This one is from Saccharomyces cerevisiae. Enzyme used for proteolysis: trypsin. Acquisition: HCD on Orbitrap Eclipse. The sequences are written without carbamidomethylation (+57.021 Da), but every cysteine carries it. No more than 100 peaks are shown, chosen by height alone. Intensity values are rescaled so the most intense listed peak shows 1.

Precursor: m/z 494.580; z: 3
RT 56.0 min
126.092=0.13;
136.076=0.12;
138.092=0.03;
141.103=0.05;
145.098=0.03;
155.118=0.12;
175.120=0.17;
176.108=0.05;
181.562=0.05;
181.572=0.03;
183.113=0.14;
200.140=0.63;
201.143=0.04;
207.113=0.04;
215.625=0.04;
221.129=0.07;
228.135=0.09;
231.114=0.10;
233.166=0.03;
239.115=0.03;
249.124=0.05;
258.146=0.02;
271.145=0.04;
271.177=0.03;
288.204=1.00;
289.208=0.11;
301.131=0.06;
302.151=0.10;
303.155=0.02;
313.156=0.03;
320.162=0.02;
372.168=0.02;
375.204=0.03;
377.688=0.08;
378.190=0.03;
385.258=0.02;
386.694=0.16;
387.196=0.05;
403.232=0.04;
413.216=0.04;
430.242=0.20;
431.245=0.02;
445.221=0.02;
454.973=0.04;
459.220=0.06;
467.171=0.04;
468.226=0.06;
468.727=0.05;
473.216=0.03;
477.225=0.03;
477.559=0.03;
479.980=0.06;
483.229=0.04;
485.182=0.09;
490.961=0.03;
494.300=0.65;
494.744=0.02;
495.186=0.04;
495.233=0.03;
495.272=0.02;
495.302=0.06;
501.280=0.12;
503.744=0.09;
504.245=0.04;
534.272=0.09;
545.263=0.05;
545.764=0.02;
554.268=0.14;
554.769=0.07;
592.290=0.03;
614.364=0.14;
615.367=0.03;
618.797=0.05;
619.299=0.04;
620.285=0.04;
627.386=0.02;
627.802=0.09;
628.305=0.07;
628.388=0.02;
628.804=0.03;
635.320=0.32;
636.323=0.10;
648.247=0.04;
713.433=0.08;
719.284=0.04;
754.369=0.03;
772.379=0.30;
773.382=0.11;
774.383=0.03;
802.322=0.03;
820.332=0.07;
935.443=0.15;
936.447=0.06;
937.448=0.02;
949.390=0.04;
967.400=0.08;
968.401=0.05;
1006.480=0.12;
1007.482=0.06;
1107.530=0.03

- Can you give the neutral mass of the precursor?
  1480.718 Da, where the mass equals 3 times (m/z − 1.00728).

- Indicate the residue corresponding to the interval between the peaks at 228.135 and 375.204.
  They sit 147.069 apart, and that matches phenylalanine (F) (residue mass 147.068).

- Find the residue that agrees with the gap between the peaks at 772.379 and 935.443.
  That is a gap of 163.064, so it matches tyrosine (Y) (residue mass 163.063).

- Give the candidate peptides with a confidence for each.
  NLFTAYHTMDIR 99%

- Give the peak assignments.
  175.120 (y1) | 288.204 (y2) | 403.232 (y3) | 534.272 (y4) | 635.320 (y5) | 772.379 (y6) | 386.694 (y6^2+) | 935.443 (y7) | 468.226 (y7^2+) | 1006.480 (y8) | 503.744 (y8^2+) | 1107.530 (y9) | 554.268 (y9^2+) | 627.802 (y10^2+) | 228.135 (b2) | 375.204 (b3) | 271.177 (y2-NH3) | 754.369 (y6-H2O) | 377.688 (y6-H2O^2+) | 545.263 (y9-H2O^2+) | 618.797 (y10-H2O^2+) | 200.140 (a2) | 221.129 (internal-FT-CO) | 231.114 (internal-FT-H2O) | 239.115 (internal-HT) | 249.124 (internal-FT) | 301.131 (internal-YH) | 302.151 (internal-FTA-H2O) | 320.162 (internal-FTA) | 372.168 (internal-AYH) | 473.216 (internal-TAYH) | 483.229 (internal-FTAY) | 485.182 (internal-HTMD) | 136.076 (imm. Y) | 201.143 (a2 isotope) | 289.208 (y2 isotope) | 303.155 (internal-FTA-H2O isotope) | 378.190 (y6-H2O^2+ isotope) | 387.196 (y6^2+ isotope) | 468.727 (y7^2+ isotope) | 504.245 (y8^2+ isotope) | 545.764 (y9-H2O^2+ isotope) | 554.769 (y9^2+ isotope) | 619.299 (y10-H2O^2+ isotope) | 628.305 (y10^2+ isotope) | 628.804 (y10^2+ 2nd isotope) | 636.323 (y5 isotope) | 773.382 (y6 isotope) | 774.383 (y6 2nd isotope) | 936.447 (y7 isotope) | 937.448 (y7 2nd isotope) | 1007.482 (y8 isotope)